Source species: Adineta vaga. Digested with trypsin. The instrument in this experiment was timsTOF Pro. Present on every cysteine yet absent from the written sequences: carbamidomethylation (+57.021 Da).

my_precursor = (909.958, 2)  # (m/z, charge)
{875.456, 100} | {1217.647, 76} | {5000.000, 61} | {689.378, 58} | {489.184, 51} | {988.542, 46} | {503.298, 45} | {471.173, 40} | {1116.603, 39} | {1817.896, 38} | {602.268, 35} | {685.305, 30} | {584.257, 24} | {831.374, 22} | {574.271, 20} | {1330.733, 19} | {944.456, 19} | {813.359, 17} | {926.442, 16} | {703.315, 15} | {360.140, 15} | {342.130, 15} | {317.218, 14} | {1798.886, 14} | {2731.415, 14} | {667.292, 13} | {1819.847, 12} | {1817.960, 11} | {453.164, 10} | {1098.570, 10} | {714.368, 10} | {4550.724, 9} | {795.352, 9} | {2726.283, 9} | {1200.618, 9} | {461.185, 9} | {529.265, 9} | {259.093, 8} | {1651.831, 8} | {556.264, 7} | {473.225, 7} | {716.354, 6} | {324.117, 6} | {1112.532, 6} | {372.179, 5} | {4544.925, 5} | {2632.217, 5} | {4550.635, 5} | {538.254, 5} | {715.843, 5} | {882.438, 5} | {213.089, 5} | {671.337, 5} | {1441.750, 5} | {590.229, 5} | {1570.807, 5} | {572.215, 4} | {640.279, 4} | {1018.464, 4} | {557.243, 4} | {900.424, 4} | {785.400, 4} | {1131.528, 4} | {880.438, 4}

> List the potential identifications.
ETEEITQIWWWGLK
Confidence in the match: 0.99

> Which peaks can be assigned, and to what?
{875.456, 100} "y6" | {1217.647, 76} "y9" | {5000.000, 61} "?" | {689.378, 58} "y5" | {489.184, 51} "b4" | {988.542, 46} "y7" | {503.298, 45} "y4" | {471.173, 40} "b4-H2O" | {1116.603, 39} "y8" | {1817.896, 38} "?" | {602.268, 35} "b5" | {685.305, 30} "b6-H2O" | {584.257, 24} "b5-H2O" | {831.374, 22} "b7" | {574.271, 20} "a5" | {1330.733, 19} "y10" | {944.456, 19} "b8" | {813.359, 17} "b7-H2O" | {926.442, 16} "b8-H2O" | {703.315, 15} "b6" | {360.140, 15} "b3" | {342.130, 15} "b3-H2O" | {317.218, 14} "y3" | {1798.886, 14} "?" | {2731.415, 14} "?" | {667.292, 13} "?" | {1819.847, 12} "?" | {1817.960, 11} "?" | {453.164, 10} "?" | {1098.570, 10} "?" | {714.368, 10} "?" | {4550.724, 9} "?" | {795.352, 9} "?" | {2726.283, 9} "?" | {1200.618, 9} "y9-NH3" | {461.185, 9} "a4" | {529.265, 9} "?" | {259.093, 8} "internal EE" | {1651.831, 8} "?" | {556.264, 7} "?" | {473.225, 7} "internal TEEI" | {716.354, 6} "?" | {324.117, 6} "?" | {1112.532, 6} "b9-H2O" | {372.179, 5} "internal EEI" | {4544.925, 5} "?" | {2632.217, 5} "?" | {4550.635, 5} "?" | {538.254, 5} "?" | {715.843, 5} "?" | {882.438, 5} "?" | {213.089, 5} "b2-H2O" | {671.337, 5} "?" | {1441.750, 5} "?" | {590.229, 5} "?" | {1570.807, 5} "y12-H2O" | {572.215, 4} "?" | {640.279, 4} "?" | {1018.464, 4} "?" | {557.243, 4} "?" | {900.424, 4} "?" | {785.400, 4} "?" | {1131.528, 4} "?" | {880.438, 4} "?"

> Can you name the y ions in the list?
y3, y4, y5, y6, y7, y8, y9 and y10.

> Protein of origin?
Uncharacterized protein (EDS130_LOCUS2239, A0A813P7P7, Adineta ricciae), residues 115 to 128 (other genes whose proteins hold it: 6).

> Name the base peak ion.
Ion y6 is the peak at m/z 875.456: the last 6 residues (WWWGLK), charge 1+.

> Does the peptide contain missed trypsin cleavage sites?
No missed sites.